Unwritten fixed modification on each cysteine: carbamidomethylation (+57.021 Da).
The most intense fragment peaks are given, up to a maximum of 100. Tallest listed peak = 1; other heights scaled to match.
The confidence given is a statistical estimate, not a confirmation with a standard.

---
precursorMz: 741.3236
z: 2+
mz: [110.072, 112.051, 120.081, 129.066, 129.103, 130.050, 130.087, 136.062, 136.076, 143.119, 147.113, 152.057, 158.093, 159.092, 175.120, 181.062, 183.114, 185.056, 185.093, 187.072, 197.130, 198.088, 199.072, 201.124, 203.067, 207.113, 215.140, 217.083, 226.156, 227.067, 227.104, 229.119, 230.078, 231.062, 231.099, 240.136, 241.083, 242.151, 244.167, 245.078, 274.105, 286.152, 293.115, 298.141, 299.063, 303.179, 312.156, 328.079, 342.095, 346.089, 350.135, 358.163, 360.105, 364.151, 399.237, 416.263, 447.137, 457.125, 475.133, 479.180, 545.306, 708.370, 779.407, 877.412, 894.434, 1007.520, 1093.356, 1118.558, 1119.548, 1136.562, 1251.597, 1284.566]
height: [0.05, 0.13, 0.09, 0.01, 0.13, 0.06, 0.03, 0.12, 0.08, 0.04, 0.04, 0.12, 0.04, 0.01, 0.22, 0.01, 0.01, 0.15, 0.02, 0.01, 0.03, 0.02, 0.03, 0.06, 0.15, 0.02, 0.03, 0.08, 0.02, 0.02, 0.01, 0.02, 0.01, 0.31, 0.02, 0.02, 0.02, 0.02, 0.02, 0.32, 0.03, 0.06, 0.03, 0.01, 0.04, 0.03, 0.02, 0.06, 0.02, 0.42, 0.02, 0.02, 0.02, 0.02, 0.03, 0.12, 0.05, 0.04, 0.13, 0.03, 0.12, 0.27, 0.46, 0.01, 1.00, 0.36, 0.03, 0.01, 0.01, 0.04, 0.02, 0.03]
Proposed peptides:
#1 DDDEIDAYELQR 99%
Calculated mass: 1480.6318 Da
Mass error: +0.6 ppm
Share of listed intensity explained: 77%
Bond coverage: 10 of 11
Neutral mass: 1480.633 Da
Fragment ions: 136.08 immonium Y; 158.09 y1-NH3; 175.12 y1; 187.07 DA internal; 201.12 ID-CO internal; 203.07 a2; 217.08 DE-CO internal; 227.07 DE-H2O internal; 229.12 ID internal; 231.06 b2; 242.15 LQ internal; 245.08 DE internal; 286.15 y2-NH3; 293.12 YE internal; 303.18 y2; 328.08 b3-H2O; 342.10 DDE-H2O internal; 346.09 b3; 350.14 DAY internal; 358.16 DEI internal; 360.11 DDE internal; 364.15 AYE internal; 399.24 y3-NH3; 416.26 y3; 447.14 a4; 457.13 b4-H2O; 475.13 b4; 479.18 DAYE internal; 545.31 y4; 708.37 y5; 779.41 y6; 877.41 y7-NH3; 894.43 y7; 1007.52 y8; 1118.56 y9-H2O; 1136.56 y9; 1251.60 y10

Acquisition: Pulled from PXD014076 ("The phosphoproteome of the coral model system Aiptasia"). Sample source (organism): Exaiptasia diaphana. Phosphoproteomics of the sea anemone Aiptasia comparing aposymbiotic (symbiont-free) and symbiotic anemones. Urea lysis, FASP trypsin/Lys-C digestion, high pH reversed-phase fractionation, TiO2 phosphopeptide enrichment, nanoLC on C18 with Q Exactive HF (DDA) or Orbitrap Fusion Lumos (DIA). Experimental condition: material: whole anemones; extract: TiO2 phosphopeptide enrichment after high pH fractionation. Digestion of the proteins employed trypsin. The peak lists were processed by MaxQuant, which moves fragments of known charge to their 1+ m/z.